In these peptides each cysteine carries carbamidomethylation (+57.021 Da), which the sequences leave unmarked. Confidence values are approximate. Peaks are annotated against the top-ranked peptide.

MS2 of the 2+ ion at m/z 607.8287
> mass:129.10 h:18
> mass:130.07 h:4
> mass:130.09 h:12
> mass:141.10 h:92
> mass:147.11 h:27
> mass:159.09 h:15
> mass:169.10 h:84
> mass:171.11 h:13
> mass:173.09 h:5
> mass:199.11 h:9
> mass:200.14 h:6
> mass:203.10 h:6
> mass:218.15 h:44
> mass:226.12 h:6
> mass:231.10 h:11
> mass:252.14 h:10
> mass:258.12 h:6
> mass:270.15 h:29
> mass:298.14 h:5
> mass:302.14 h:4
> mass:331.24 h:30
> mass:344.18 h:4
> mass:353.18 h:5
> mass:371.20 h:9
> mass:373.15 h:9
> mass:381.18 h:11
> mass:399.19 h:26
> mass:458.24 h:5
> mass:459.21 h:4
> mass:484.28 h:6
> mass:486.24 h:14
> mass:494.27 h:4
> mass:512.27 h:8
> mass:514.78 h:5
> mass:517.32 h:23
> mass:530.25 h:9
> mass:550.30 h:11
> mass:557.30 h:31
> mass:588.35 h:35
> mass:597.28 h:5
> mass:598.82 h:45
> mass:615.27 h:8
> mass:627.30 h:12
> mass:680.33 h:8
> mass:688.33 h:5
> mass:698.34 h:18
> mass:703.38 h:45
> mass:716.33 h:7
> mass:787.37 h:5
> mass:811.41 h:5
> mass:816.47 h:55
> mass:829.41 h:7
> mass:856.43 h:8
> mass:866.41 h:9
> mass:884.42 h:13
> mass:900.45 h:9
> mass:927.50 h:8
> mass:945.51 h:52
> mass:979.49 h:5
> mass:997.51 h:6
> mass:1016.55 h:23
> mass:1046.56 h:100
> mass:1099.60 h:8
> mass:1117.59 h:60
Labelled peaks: y1 (147.11), y2 (218.15), y3 (331.24), y4 (517.32), y5 (588.35), y6 (703.38), y7 (816.47), y8 (945.51), y9 (1046.56), y10 (1117.59), b2 (169.10), b3 (270.15), b4 (399.19), b5 (512.27), b6 (627.30), b7 (698.34), b8 (884.42), b9 (997.51), y1-18 (129.10), y1-17 (130.09), y2-18 (200.14), y8-18 (927.50), y9-18(2+) (514.78), y10-18(2+) (550.30), b3-18 (252.14), b4-18 (381.18), b5-18 (494.27), b7-18 (680.33), b8-18 (866.41), b9-18 (979.49), a2 (141.10), a5 (484.28), a8 (856.43), precursor-18(2+) (598.82), int(AT) (173.09), int(TE-28) (203.10), int(TE) (231.10), int(AW) (258.12), int(ATE) (302.14), int(TEL) (344.18), int(DAW) (373.15), int(TELD) (459.21), int(LDAW) (486.24), imm W (159.09)
Match: PATELDAWLAK, probability 99%
Calculated mass: 1213.6343 Da
Mass error: +7.0 ppm
Explained intensity: 85%
Measured neutral mass: 1213.643 Da
Cleavage: one end was not made by the enzyme
Residues the ladder does not order: none

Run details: Sample details: run type: standard; material: synthetic tryptic peptide pool. Instrument: Orbitrap Fusion ETD, HCD. No biological sample was used; the peptides were synthesised.